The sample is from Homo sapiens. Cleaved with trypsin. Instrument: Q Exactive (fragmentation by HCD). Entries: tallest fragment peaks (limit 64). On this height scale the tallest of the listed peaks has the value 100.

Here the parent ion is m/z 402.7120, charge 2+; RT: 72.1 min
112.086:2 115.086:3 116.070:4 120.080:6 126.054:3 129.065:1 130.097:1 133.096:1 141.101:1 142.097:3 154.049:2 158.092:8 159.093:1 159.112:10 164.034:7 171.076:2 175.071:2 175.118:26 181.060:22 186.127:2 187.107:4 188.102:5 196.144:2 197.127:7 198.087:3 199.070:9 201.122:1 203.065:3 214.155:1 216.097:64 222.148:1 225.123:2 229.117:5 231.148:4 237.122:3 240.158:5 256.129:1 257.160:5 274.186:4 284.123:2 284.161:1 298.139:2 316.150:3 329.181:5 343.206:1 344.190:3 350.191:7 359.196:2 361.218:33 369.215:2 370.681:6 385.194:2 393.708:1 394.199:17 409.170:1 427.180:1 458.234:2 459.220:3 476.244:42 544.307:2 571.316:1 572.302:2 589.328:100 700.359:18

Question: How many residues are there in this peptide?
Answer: Residue count: 7.

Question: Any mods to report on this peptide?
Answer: Nope.

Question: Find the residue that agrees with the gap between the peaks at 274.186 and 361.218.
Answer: Subtraction gives 87.032, which matches the residue mass of serine (S) (87.032).

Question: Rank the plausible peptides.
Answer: SQLDSVR - very strong

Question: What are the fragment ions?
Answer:
589.328 y5
216.097 b2
476.244 y4
361.218 y3
175.118 y1
700.359 y6-17
394.199 p-17^2
159.112 internal-SV-28
199.070 b2-17
158.092 y1-17
350.191 y6-18^2
229.117 internal-LD
188.102 a2
329.181 b3
257.160 y2-17
187.107 internal-SV
274.186 y2
316.150 internal-LDS
459.220 y4-17
344.190 y3-17
198.087 b2-18
203.065 internal-DS
298.139 internal-LDS-18
359.196 y6^2
175.071 internal-DS-28
112.086 imm. R-17
458.234 y4-18
572.302 y5-17
201.122 internal-LD-28
343.206 y3-18
571.316 y5-18
427.180 b4-17
159.093 y1-17 iso1
393.708 p-18^2

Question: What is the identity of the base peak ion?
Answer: At m/z 589.328 the ion is y5, which denotes the last 5 residues (LDSVR), charge 1+.

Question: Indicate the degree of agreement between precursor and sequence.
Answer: Calculated m/z 402.7141 implies an error of -5.3 ppm.

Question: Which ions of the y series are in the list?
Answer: y1, y2, y3, y4, y5 and y6.